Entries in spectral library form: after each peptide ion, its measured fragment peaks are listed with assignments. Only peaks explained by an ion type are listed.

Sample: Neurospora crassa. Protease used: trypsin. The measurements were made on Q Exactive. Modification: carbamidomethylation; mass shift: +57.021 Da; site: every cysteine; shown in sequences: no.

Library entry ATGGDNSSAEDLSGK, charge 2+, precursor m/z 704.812
115.051 [8] "internal GG" | 129.103 [49] "y(1)-H2O" | 130.086 [8] "y(1)-NH3"
141.066 [8] "internal TG-H2O" | 145.098 [61] "a(2)" | 147.113 [19] "y(1)"
155.082 [33] "b(2)-H2O" | 159.076 [9] "internal TG" | 173.093 [47] "b(2)"
186.124 [16] "y(2)-H2O" | 204.134 [43] "y(2)" | 212.104 [27] "b(3)-H2O"
216.098 [20] "internal TGG" | 230.077 [31] "internal DN" | 287.135 [8] "b(4)"
291.167 [100] "y(3)" | 331.125 [21] "internal TGGD" | 404.250 [55] "y(4)"
519.279 [51] "y(5)" | 630.303 [7] "y(6)-H2O" | 648.317 [39] "y(6)"
719.358 [52] "y(7)" | 806.389 [69] "y(8)" | 893.419 [54] "y(9)"
1007.456 [25] "y(10)" | 1236.524 [16] "y(13)"
Estimated probability: 99%

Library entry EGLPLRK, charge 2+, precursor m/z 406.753
102.056 [8] "a(1)" | 112.088 [3] "imm(R-NH3)" | 129.102 [40] "y(1)-H2O"
130.087 [8] "y(1)-NH3" | 147.113 [7] "y(1)" | 169.061 [19] "b(2)-H2O"
183.149 [6] "internal LP-CO" | 187.072 [22] "b(2)" | 211.144 [3] "internal LP"
257.179 [41] "y(4)²⁺" | 286.188 [5] "y(2)-NH3" | 303.214 [8] "y(2)"
367.246 [6] "internal PLR" | 399.273 [3] "y(3)-NH3" | 416.301 [15] "y(3)"
496.323 [7] "y(4)-NH3" | 513.352 [100] "y(4)" | 683.455 [3] "y(6)"
Estimated probability: 99%

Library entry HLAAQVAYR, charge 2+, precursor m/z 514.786
101.072 [3] "imm(Q)" | 110.072 [100] "imm(H)" | 112.088 [4] "imm(R-NH3)"
136.076 [18] "imm(Y)" | 158.093 [5] "y(1)-NH3" | 175.119 [30] "y(1)"
223.156 [42] "a(2)" | 251.151 [31] "b(2)" | 271.141 [5] "internal AAQ"
304.178 [8] "b(3)-H2O" | 320.172 [5] "y(2)-H2O" | 322.187 [3] "b(3)"
370.207 [4] "internal AAQV" | 392.195 [3] "y(3)-NH3" | 508.287 [3] "y(4)"
636.345 [3] "y(5)" | 707.384 [9] "y(6)" | 778.422 [44] "y(7)"
891.506 [19] "y(8)"
Estimated probability: 99%

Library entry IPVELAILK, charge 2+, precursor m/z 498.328
129.103 [100] "y(1)-H2O" | 130.087 [59] "y(1)-NH3" | 147.113 [87] "y(1)"
183.150 [29] "a(2)" | 211.144 [21] "b(2)" | 260.197 [50] "y(2)"
314.172 [42] "internal ELA" | 326.171 [49] "internal PVE" | 413.241 [36] "internal VELA"
427.256 [38] "internal ELAI" | 439.255 [33] "b(4)" | 441.787 [70] "y(8)²⁺"
444.318 [25] "y(4)" | 510.294 [69] "internal PVELA" | 557.404 [26] "y(5)"
623.379 [35] "b(6)" | 686.445 [96] "y(6)" | 785.511 [71] "y(7)"
882.573 [34] "y(8)"
Estimated probability: 99%

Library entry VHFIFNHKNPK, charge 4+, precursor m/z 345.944
110.072 [77] "imm(H)" | 120.081 [100] "imm(F)" | 129.103 [70] "y(1)-H2O"
130.086 [5] "y(1)-NH3" | 147.113 [11] "y(1)" | 209.140 [8] "a(2)"
226.155 [11] "y(2)-H2O" | 237.135 [44] "b(2)" | 244.166 [24] "y(2)"
252.109 [7] "internal NH" | 257.139 [7] "internal HF-CO" | 266.161 [4] "internal HK"
285.135 [14] "internal HF" | 312.185 [8] "y(5)²⁺" | 358.208 [3] "y(3)"
360.693 [4] "y(6)-NH3²⁺" | 369.205 [7] "y(6)²⁺" | 380.207 [11] "internal NHK"
384.202 [29] "b(3)" | 398.219 [4] "internal HFI" | 486.303 [4] "y(4)"
Estimated probability: 99%